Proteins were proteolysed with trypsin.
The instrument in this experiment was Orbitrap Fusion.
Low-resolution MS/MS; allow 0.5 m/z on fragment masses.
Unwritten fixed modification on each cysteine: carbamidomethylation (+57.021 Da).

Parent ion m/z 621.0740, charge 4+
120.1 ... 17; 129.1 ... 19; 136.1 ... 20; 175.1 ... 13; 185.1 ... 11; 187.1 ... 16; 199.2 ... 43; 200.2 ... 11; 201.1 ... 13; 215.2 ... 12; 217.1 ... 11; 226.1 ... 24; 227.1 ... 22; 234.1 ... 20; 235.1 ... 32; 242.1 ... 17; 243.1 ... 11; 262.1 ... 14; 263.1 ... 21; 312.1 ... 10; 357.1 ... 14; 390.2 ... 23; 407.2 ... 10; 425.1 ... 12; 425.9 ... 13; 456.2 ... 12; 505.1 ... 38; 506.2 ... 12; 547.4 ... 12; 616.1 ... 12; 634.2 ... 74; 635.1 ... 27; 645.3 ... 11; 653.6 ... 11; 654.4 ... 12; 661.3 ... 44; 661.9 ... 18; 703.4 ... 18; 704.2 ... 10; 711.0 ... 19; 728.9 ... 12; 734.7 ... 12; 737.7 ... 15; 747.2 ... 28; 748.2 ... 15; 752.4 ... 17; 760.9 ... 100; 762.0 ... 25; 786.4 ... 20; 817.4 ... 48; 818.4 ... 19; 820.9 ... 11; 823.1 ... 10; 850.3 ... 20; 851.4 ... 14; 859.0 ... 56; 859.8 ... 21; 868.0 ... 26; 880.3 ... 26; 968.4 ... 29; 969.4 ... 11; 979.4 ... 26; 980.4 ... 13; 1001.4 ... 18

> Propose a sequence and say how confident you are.
* NFGELEHRPLLVDLTIEDQSR [0.99]

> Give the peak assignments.
| m/z | ion |
|---|---|
| 760.9 | b13^2 |
| 634.2 | y5 |
| 859.0 | b15-H2O^2 |
| 817.4 | b14^2 |
| 505.1 | y4 |
| 747.2 | y6 |
| 635.1 | y5 M+1 |
| 868.0 | b15^2 |
| 390.2 | y3 |
| 234.1 | a2 |
| 703.4 | b12^2 |
| 120.1 | imm. F |
| 748.2 | y6 M+1 |
| 262.1 | y2 or b2 |
| 175.1 | y1 |
| 506.2 | y4 M+1 |

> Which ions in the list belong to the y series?
y1, y3, y4, y5 and y6.

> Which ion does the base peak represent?
m/z: 760.9 | Ion: b13^2 | Description: the first 13 residues (NFGELEHRPLLVD), charge 2+